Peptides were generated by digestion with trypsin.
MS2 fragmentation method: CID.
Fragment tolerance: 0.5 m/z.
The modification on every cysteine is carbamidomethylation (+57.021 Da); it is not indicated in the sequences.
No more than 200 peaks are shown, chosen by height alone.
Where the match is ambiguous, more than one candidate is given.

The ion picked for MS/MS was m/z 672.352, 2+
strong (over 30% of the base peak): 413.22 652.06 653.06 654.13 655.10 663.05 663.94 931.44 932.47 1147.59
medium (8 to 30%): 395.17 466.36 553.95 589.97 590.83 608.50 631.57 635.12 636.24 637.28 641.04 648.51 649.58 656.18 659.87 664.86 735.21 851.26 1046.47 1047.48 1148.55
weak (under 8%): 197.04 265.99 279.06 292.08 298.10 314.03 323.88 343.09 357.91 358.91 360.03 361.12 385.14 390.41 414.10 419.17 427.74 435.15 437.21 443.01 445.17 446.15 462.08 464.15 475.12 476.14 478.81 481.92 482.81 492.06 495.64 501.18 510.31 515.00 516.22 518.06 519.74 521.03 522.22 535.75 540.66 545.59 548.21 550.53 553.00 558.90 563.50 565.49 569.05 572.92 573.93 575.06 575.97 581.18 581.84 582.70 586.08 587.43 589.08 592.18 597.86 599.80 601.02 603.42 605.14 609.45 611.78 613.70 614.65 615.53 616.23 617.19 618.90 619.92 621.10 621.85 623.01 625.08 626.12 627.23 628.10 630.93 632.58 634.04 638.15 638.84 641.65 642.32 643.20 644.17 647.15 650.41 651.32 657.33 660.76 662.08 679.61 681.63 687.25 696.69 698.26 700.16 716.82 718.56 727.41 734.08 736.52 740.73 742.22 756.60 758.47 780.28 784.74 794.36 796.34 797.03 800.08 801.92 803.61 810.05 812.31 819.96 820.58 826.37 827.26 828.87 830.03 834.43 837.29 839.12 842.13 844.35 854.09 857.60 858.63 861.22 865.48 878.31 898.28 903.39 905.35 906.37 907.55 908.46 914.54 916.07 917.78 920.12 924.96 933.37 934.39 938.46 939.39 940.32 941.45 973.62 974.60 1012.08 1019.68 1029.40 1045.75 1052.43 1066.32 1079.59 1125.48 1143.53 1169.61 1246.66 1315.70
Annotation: 197.04: b2; 298.10: b3; 395.17: b4-H2O; 413.22: b4; 414.10: b4 M+1; 437.21: y3; 466.36: y8 2+; 510.31: b5; 663.05: precursor-H2O 2+; 735.21: y6; 794.36: b8; 834.43: y7; 931.44: y8; 932.47: y8 M+1; 1046.47: y9; 1047.48: y9 M+1; 1147.59: y10; 1148.55: y10 M+1; 1169.61: b11
ID: PVTDPVANLFDR (99%)
PTMs: none
Formula: C60H94N16O19
Intensity explained: 25%
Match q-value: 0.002
Measured neutral mass: 1342.689 Da